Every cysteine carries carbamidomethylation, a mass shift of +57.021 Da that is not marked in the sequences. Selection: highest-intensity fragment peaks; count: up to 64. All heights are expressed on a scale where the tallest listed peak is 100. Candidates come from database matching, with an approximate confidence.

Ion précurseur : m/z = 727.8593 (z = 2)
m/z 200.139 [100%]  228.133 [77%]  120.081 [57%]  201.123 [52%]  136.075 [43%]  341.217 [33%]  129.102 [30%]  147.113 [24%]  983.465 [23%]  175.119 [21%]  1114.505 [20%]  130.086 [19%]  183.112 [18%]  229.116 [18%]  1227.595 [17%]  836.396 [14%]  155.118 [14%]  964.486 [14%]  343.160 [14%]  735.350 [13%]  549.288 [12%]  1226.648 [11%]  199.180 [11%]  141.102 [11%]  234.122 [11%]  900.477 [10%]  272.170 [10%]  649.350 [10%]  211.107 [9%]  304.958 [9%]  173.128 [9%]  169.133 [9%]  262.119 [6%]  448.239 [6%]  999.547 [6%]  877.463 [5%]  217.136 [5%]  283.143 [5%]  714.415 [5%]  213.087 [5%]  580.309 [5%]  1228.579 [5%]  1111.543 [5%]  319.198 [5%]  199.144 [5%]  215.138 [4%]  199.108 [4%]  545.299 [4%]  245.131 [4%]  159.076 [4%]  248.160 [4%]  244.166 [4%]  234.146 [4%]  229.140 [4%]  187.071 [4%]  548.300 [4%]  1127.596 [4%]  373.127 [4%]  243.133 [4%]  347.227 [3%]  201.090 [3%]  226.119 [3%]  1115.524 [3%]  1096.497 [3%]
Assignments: imm F 120.081, y1-H2O 129.102, y1-NH3 130.086, y1 147.113, internal-TG 159.076, internal-GE 187.071, a2 200.139, b2-NH3 211.107, internal-LM-CO 217.136, b2 228.133, b2 isotope 229.140, internal-LM 245.131, y2 248.160, y3 319.198, b3 341.217, y4 448.239, y5 549.288, y7 735.350, y8 836.396, y9 983.465, y10-H2O 1096.497, y10 1114.505, y11 1227.595
Interpretation: NILMFTGETEATK
Match confidence: 99%
Not ruled out: none found
Elemental formula: C63H103N15O22S | Monoisotopic mass: 1453.7123 Da | Precursor mass error: -5.7 ppm | Matched intensity: 55% | From protein: RNA polymerase-associated protein CTR9 homolog (Ctr9, Q62018) | Protein's organism: Mus musculus | Measured neutral mass: 1453.704 Da | Order taken from the database: N1-I2, G7-E8

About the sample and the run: This one is from Mus musculus. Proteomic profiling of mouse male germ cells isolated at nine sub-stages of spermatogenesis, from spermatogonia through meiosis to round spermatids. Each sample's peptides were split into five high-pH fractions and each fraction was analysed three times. Recorded for this sample: material: male germ cells; fraction: fraction 2. Digestion of the proteins employed trypsin. The peptide ions were fragmented by HCD; the mass spectrometer was Q Exactive HF.